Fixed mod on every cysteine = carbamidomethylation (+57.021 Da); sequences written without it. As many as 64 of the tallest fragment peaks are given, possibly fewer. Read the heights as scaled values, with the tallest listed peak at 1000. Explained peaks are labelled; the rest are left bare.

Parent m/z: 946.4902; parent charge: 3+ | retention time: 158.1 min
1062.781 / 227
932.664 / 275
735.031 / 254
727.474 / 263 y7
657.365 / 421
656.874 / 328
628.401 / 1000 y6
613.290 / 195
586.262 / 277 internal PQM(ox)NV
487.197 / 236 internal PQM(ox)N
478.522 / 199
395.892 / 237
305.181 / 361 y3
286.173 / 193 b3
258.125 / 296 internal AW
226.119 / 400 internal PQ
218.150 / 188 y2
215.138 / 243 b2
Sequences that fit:
1. TIAWNDPEIGIEWPQM(ox)NVVPLLSAK, fairly confident
PTMs: oxidation on M16
Calculated mass: 2836.4470 Da
Error: +0.6 ppm
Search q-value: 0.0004
Protein match: dTDP-4-dehydrorhamnose 3,5-epimerase (rfbC, Q1LJS1)
Location: 146-170

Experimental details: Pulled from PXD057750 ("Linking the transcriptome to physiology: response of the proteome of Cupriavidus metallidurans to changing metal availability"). Species of origin: Cupriavidus metallidurans CH34. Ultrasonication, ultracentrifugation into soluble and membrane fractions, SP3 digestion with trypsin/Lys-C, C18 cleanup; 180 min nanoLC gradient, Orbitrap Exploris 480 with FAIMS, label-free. Sample details: medium: Tris-buffered mineral salt medium with sodium gluconate. For digestion, trypsin was used. The mass spectrometer used was Orbitrap Exploris 480, with HCD as the fragmentation method.